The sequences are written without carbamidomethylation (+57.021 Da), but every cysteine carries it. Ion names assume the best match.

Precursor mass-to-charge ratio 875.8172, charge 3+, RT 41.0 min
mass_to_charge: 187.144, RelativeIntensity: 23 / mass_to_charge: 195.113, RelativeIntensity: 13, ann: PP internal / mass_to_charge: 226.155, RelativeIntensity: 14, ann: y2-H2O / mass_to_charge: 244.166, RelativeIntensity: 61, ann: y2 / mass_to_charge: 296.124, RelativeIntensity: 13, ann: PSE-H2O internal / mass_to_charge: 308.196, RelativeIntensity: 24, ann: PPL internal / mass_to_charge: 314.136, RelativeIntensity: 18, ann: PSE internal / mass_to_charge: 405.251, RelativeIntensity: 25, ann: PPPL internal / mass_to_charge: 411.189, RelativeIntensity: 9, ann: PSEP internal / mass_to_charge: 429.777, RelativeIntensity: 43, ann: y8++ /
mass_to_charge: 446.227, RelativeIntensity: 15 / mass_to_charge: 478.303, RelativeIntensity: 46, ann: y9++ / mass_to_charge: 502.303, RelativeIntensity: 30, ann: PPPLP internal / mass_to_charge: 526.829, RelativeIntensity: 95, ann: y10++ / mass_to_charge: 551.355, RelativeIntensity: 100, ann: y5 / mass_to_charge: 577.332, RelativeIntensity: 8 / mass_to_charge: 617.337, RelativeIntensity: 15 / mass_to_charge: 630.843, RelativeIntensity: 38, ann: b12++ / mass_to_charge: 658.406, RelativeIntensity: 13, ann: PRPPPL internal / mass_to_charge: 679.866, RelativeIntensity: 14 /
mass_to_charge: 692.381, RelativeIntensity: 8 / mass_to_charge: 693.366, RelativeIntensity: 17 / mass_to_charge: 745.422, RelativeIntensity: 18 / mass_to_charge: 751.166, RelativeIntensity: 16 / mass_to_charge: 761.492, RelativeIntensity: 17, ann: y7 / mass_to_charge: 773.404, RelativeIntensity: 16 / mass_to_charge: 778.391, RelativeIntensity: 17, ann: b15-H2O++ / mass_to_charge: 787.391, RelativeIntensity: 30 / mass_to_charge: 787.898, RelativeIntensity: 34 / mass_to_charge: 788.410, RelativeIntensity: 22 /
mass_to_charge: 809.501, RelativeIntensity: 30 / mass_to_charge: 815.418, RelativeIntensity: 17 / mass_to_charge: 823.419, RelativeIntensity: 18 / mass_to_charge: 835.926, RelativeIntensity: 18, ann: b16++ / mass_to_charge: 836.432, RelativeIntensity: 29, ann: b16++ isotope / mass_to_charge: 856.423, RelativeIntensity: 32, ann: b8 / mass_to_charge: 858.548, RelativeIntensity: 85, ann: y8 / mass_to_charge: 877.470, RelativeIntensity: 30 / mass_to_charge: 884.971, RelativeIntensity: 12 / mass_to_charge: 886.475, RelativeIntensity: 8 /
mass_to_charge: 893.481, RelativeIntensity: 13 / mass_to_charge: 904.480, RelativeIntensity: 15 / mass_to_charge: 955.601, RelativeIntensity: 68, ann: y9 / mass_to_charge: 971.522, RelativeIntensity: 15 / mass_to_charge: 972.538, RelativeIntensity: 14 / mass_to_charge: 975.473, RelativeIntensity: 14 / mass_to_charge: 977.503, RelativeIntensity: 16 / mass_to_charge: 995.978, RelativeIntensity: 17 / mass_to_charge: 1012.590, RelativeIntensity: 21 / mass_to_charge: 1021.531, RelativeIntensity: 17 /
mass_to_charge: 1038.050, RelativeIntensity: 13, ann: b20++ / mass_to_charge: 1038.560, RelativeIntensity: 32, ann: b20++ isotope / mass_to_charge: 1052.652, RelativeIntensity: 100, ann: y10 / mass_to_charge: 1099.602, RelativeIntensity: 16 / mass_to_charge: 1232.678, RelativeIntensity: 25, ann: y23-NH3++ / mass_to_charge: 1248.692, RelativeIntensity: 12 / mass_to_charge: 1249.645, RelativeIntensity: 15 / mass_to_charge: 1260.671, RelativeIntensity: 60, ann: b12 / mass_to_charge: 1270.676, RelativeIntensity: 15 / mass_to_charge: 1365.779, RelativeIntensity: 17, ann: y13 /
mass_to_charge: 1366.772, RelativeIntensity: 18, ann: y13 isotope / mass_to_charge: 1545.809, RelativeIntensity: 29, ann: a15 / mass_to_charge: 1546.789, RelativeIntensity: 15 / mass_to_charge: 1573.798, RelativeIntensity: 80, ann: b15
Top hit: SGNTDKPRPPPLPSEPPPPLPPLPK
Probability: 90%
Formula: C121H193N31O34; Theoretical neutral mass: 2624.4326 Da; Share of listed intensity explained: 68%; Bond coverage: 8 of 24; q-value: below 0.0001; From protein: Cyclin-T1 (CCNT1, O60563); Taxon: Homo sapiens; Observed mass: 2624.430 Da; Residues the ladder does not order: S1-R8, P9-L12, P13-E15, P19-L20, P21-L23, P24-K25

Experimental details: The specimen is from Homo sapiens. Recorded for this sample: strain: HEK293T; material: cells; treatment: paclitaxel (mitotic arrest); time: mitosis; medium: DMEM with 10% fetal bovine serum; extract: anti-FLAG immunoprecipitation, in-gel digest. The protease here was trypsin. Acquisition details: instrument Q Exactive HF, fragmentation HCD.